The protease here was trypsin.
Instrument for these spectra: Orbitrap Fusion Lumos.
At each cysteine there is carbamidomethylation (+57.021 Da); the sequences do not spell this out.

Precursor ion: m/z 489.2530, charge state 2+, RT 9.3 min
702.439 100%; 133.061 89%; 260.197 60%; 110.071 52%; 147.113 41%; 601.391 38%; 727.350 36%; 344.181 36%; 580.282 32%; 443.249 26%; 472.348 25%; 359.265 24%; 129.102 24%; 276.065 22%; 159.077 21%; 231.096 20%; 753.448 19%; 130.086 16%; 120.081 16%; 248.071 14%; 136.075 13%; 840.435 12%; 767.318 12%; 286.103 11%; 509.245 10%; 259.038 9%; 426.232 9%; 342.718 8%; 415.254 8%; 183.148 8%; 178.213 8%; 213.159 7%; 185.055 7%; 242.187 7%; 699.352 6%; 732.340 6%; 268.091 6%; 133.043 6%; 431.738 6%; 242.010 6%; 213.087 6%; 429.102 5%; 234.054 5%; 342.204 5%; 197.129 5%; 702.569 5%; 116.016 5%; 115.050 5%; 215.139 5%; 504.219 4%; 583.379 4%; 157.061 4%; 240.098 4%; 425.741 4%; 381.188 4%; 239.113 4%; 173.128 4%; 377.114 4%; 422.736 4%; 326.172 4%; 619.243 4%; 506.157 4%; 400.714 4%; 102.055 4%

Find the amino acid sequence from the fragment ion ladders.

With m/z 489.2530 and charge 2+, the precursor has a neutral mass of 976.491 Da.

y-ion series, C-terminus onward, starting at 19.018 (water plus a proton):
y1 147.113: +128.095 = K
y2 260.197: +113.084 = L/I
y3 359.265: +99.068 = V
y4 472.348: +113.083 = L/I
y5 601.391: +129.043 = E
y6 702.439: +101.048 = T
Step from the final y ion to the whole peptide (MH+): 275.06 = maybe C(+57.02) + D; order not shown

b ions: N-terminus first, starting mass one proton (1.007):
b2 276.065: +275.058 = maybe C(+57.02) + D; order not shown
b3 377.114: +101.049 = T
b4 506.157: +129.043 = E
b5 619.243: +113.086 = L/I
Gap from the last b ion to MH+ - H2O: 340.25 = a gap, not read here

Putting the steps together: <gap 275.058>TELVLK. This is not a full sequence. L is written for L/I.

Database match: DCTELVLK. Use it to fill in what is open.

275.058 Da is DC(+57.02), whose residues add up to 275.058.
Peptide mass: 976.490 Da (calculated).

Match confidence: 99%
Annotation:
147.113 y(1)
260.197 y(2)
359.265 y(3)
472.348 y(4)
601.391 y(5)
702.439 y(6)
431.738 y(7)²⁺
276.065 b(2)
377.114 b(3)
506.157 b(4)
619.243 b(5)
129.102 y(1)-H2O
130.086 y(1)-NH3
242.187 y(2)-H2O
583.379 y(5)-H2O
342.718 y(6)-H2O²⁺
422.736 y(7)-H2O²⁺
248.071 a(2)
326.172 internal TEL-H2O
342.204 internal ELV
344.181 internal TEL
443.249 internal TELV
102.055 immonium E
133.043 immonium C(cam)